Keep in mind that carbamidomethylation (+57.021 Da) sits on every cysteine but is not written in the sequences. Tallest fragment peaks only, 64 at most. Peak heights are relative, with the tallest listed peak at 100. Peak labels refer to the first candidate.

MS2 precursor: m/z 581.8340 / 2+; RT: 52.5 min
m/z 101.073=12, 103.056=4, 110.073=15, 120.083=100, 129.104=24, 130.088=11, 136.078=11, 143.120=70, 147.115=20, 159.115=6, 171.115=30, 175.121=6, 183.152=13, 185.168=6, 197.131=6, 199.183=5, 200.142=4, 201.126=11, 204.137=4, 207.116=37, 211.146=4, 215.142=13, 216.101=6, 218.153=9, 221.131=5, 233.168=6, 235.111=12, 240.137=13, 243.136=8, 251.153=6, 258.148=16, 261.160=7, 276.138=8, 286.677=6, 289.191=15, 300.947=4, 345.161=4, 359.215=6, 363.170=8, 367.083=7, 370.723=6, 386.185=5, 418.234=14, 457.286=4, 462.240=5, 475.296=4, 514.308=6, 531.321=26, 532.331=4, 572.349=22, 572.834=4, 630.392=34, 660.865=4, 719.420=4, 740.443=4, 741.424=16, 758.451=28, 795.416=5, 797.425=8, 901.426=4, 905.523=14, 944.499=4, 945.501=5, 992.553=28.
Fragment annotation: 101.073 (immonium Q), 120.083 (immonium F), 129.104 (y1-H2O), 130.088 (y1-NH3), 143.120 (a2), 147.115 (y1), 171.115 (b2), 200.142 (y2-H2O), 201.126 (y2-NH3), 207.116 (int. SF-CO), 215.142 (int. LE-CO), 218.153 (y2), 235.111 (int. SF), 240.137 (b3-H2O), 243.136 (int. LE), 258.148 (b3), 276.138 (int. FQ), 289.191 (y3), 345.161 (int. SFQ-H2O), 363.170 (int. SFQ), 370.723 (y7-H2O^2), 418.234 (y4), 462.240 (int. SFQV), 531.321 (y5), 572.834 (prec-H2O^2), 630.392 (y6), 740.443 (y7-H2O), 741.424 (y7-NH3), 758.451 (y7), 905.523 (y8), 992.553 (y9)
ID: GLSFQVLEAAK
Est. probability: 99%
Modified residues: none
Chemical formula: C53H87N13O16
Calculated mass: 1161.6394 Da
Precursor mass error: +12.1 ppm
Cleavages seen: 9 of 10
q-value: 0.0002
From protein: DegV family protein (RAK27_17805, A0AAW9K8J9)
Protein positions: 122-132
Taxon: Carnobacterium maltaromaticum

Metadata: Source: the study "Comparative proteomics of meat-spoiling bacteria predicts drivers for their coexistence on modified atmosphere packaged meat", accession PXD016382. Recorded for this sample: material: bacterial cells; medium: meat simulation medium; time: exponential growth phase. Peptides were produced with trypsin as the protease. Tandem mass spectra were obtained on Q Exactive HF-X by means of HCD fragmentation.